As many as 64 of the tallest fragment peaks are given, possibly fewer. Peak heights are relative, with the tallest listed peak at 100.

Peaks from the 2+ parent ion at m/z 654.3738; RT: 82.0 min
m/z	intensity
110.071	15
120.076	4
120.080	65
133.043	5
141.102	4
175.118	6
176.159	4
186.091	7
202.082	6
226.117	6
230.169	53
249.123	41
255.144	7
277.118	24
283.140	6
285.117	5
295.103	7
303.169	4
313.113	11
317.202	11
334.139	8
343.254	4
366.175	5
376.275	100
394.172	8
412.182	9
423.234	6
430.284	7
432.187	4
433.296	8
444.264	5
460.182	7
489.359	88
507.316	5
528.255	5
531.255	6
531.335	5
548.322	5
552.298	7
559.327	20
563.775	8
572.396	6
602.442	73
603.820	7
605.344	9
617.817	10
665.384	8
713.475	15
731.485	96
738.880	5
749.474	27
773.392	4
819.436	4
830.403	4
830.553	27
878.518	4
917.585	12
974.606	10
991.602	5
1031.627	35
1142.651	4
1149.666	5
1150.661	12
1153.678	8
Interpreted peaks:
* 376.275 = y1 +K[TMT6plex]
* 489.359 = y2 +L
* 602.442 = y3 +L
* 731.485 = y4 +E
* 830.553 = y5 +V
* 917.585 = y6 +S
* 974.606 = y7 +G
* 1031.627 = y8 +G
* 277.118 = b2 +FE
* 334.139 = b3 +G
* 713.475 = y4-18
* 507.316 = y8-18^2
* 1142.651 = y9-18
* 460.182 = b5-18
* 249.123 = a2
* 202.082 = int GGS
* 120.080 = immonium F
* 230.169 = tag ion
Proposed peptides:
* FEGGSVELLK[TMT6plex] (99%)
PTMs: a TMT 6/10/11-plex tag on K10 | Precursor error: -0.4 ppm | Bonds covered: 8 of 9 | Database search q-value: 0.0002 | Organism: Felis catus | Precursor neutral mass: 1306.733 Da | Residues whose order the peaks leave open: F1-E2

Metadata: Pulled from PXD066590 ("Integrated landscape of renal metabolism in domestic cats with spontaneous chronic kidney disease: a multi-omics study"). The biological source of the sample is Felis catus. Sample conditions: material: kidney cortex. Proteins were subjected to digestion with trypsin. Instrument of acquisition: Orbitrap Fusion Lumos.